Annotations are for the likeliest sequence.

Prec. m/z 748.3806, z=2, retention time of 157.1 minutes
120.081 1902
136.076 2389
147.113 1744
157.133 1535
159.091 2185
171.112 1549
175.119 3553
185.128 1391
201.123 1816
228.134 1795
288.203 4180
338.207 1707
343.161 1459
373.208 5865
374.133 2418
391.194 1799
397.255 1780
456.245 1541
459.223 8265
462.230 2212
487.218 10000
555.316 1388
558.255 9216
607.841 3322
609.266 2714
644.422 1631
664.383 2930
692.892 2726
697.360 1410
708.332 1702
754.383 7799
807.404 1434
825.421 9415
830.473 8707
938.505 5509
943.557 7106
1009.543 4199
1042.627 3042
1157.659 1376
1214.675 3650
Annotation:
147.113	y1
397.255	y3
697.360	y6
754.383	y7
825.421	y8
938.505	y9
1009.543	y10
374.133	b3
487.218	b4
558.255	b5
807.404	y8-H2O
459.223	a4
157.133	internal IA-CO
185.128	internal IA
120.081	Imm-F
Call: (pyro)-QFDIALAGGQDHLK 99%
Modified residues: cyclisation to pyroglutamate on the N-terminus
Error: -0.0 ppm
Intensity explained: 48%
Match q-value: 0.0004
Measured neutral mass: 1494.747 Da
Stretches of unproven order: Q1-D3, G9-D11, H12-L13

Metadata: Sample from Phormidium sp. OSCR. Conditions of this sample: material: cell pellet; treatment: 13C-bicarbonate (2% 13C); setting: stirred photobioreactor, 16:8 h light:dark. Cleaved with trypsin. For these measurements the instrument was Q Exactive and fragmentation was done by HCD.